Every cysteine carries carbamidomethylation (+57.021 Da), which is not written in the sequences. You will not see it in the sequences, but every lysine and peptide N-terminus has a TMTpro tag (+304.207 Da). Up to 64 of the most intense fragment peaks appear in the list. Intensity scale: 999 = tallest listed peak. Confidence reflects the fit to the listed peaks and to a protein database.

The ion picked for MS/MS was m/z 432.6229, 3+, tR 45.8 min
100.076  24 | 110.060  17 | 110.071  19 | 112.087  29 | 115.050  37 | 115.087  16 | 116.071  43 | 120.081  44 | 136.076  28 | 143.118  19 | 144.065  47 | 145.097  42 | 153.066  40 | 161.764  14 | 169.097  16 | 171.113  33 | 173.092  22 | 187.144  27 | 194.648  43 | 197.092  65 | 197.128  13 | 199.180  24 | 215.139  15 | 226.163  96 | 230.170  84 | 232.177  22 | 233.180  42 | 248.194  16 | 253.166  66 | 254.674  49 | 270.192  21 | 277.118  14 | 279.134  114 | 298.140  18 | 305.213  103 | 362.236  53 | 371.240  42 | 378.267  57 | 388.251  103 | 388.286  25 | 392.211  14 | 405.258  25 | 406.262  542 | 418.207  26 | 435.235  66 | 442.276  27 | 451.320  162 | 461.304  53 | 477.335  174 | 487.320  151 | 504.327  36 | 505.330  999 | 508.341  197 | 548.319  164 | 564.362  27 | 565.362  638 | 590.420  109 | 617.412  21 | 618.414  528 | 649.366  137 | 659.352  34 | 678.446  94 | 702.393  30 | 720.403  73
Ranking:
* TVIIGGK	95%
Chemical formula: C47[13C]14H108N10[15N]4O15 | Mass error: -0.1 ppm | Share of listed intensity explained: 67% | Bonds covered: 6 of 6 | Measured neutral mass: 1294.847 Da | Residues the ladder does not order: none
Ion assignments:
100.076  24 (?) | 110.060  17 (?) | 110.071  19 (?) | 112.087  29 (?) | 115.050  37 (internal GG) | 115.087  16 (?) | 116.071  43 (?) | 120.081  44 (?) | 136.076  28 (?) | 143.118  19 (internal IG-28) | 144.065  47 (?) | 145.097  42 (?) | 153.066  40 (?) | 161.764  14 (?) | 169.097  16 (?) | 171.113  33 (internal IG) | 173.092  22 (?) | 187.144  27 (?) | 194.648  43 (?) | 197.092  65 (?) | 197.128  13 (?) | 199.180  24 (?) | 215.139  15 (?) | 226.163  96 (y1(2+)) | 230.170  84 (?) | 232.177  22 (?) | 233.180  42 (?) | 248.194  16 (?) | 253.166  66 (?) | 254.674  49 (y2(2+)) | 270.192  21 (?) | 277.118  14 (?) | 279.134  114 (?) | 298.140  18 (?) | 305.213  103 (cleaved tag) | 362.236  53 (?) | 371.240  42 (?) | 378.267  57 (a1) | 388.251  103 (?) | 388.286  25 (?) | 392.211  14 (?) | 405.258  25 (?) | 406.262  542 (b1) | 418.207  26 (?) | 435.235  66 (?) | 442.276  27 (?) | 451.320  162 (y1) | 461.304  53 (?) | 477.335  174 (a2) | 487.320  151 (b2-18) | 504.327  36 (?) | 505.330  999 (b2) | 508.341  197 (y2) | 548.319  164 (?) | 564.362  27 (?) | 565.362  638 (y3) | 590.420  109 (a3) | 617.412  21 (?) | 618.414  528 (b3) | 649.366  137 (?) | 659.352  34 (?) | 678.446  94 (y4) | 702.393  30 (?) | 720.403  73 (?)

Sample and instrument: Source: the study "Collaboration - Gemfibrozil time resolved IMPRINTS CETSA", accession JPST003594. The sample was taken from Homo sapiens. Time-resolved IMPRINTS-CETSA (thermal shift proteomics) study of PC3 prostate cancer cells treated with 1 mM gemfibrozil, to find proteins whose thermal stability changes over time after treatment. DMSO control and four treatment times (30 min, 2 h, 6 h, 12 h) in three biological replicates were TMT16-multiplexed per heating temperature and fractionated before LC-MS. PC3 cells treated with gemfibrozil or DMSO, heat-challenged at several temperatures, soluble proteins digested, TMT16 labelled and pooled per temperature, fractionated offline, analysed on a Q Exactive. Sample conditions: strain: PC3; fraction: 18. Digested with trypsin. Tandem mass spectra were obtained on Q Exactive by means of HCD fragmentation.